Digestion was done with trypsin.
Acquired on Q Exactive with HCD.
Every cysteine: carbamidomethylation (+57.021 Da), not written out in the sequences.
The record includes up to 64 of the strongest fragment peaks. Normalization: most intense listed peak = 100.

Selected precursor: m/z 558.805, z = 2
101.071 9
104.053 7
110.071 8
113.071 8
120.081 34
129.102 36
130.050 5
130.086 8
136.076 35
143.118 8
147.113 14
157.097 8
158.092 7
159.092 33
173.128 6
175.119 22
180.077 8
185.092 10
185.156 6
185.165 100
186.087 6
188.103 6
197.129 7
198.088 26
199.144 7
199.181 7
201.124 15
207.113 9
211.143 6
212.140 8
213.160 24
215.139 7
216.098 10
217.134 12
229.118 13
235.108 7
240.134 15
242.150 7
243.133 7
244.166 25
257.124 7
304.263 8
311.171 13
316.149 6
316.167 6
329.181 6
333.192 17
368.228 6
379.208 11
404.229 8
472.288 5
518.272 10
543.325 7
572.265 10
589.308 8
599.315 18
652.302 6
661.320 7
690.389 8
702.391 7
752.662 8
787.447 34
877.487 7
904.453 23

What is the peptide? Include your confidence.
LVSDIANAWK (99%)

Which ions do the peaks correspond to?
147.113: y1, 333.192: y2, 404.229: y3, 518.272: y4, 589.308: y5, 702.391: y6, 904.453: y8, 213.160: b2, 129.102: y1-H2O, 130.086: y1-NH3, 316.167: y2-NH3, 185.165: a2, 257.124: internal ANA, 316.149: internal SDI, 159.092: immonium W

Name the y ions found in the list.
y1, y2, y3, y4, y5, y6 and y8.

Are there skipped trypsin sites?
Zero.

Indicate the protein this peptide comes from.
Alpha-actinin (BOX15_Mlig007449g5, A0A267DFV1), residues 394 to 403 (shared; other genes: 5).

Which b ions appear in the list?
b2.